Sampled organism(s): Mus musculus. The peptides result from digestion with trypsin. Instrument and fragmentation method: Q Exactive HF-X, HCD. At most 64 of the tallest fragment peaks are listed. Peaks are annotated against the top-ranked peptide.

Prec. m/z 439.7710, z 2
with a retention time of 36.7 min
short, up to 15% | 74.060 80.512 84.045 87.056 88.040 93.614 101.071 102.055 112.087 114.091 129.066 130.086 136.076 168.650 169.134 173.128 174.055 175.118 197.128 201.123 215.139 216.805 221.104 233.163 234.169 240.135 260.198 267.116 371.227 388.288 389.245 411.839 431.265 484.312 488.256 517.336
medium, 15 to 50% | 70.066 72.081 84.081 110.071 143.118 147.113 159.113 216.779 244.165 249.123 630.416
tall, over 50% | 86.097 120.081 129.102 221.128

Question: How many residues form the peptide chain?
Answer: Peptide length = 7 residues.

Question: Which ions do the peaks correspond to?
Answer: y1 +K at 147.113; y2 +L at 260.198; y3 +K at 388.288; y4 +E at 517.336; y5 +L at 630.416; y6 2+ +F at 389.245; b2 +TF at 249.123; y1-H2O at 129.102; y1-NH3 at 130.086; a1 at 74.060; a2 at 221.128; int(LEK) at 371.227; int(LEKL) at 484.312; imm. E-H2O at 84.045; imm. K-NH3 at 84.081; imm. L/I at 86.097; imm. E at 102.055; imm. F at 120.081

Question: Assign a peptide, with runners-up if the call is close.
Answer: TFLEKLK (confident, 99%)

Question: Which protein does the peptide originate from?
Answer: Glycylpeptide N-tetradecanoyltransferase 1 (Nmt1, O70310), residues 460 to 466; the same sequence is also encoded elsewhere (other genes: 1).